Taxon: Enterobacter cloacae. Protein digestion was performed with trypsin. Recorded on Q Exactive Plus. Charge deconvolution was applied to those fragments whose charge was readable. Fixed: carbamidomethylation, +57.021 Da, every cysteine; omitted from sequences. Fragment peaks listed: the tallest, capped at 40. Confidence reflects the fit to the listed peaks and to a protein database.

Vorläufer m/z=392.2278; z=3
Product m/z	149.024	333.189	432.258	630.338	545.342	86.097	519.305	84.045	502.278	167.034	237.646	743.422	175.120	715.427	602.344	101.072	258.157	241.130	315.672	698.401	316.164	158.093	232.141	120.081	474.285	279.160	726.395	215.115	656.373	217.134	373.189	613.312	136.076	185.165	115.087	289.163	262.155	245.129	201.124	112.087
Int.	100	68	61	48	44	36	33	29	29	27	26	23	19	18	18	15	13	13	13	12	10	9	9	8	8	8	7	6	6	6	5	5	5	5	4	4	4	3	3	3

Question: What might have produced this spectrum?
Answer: TRPFQLVTGR 0.99

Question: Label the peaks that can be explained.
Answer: Q-17 immonium at 84.045 | L/I immonium at 86.097 | Q immonium at 101.072 | R-17 immonium at 112.087 | F immonium at 120.081 | y1-17 at 158.093 | y1 at 175.120 | int(VT) at 201.124 | y2-17 at 215.115 | int(PF-28) at 217.134 | y2 at 232.141 | b2-17 at 241.130 | int(PF) at 245.129 | b2 at 258.157 | b5^2+ at 315.672 | y3-17 at 316.164 | y3 at 333.189 | int(PFQ) at 373.189 | y4 at 432.258 | a4 at 474.285 | b4 at 502.278 | y5 at 545.342 | a5 at 602.344 | b5-17 at 613.312 | b5 at 630.338 | y6-17 at 656.373 | a6 at 715.427 | b6-17 at 726.395 | b6 at 743.422

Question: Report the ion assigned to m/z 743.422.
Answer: m/z 743.422: b6, the first 6 residues (TRPFQL), charge 1+.

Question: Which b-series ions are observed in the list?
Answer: b2, b4, b5 and b6.

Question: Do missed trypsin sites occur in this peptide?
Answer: Missed cleavages: none.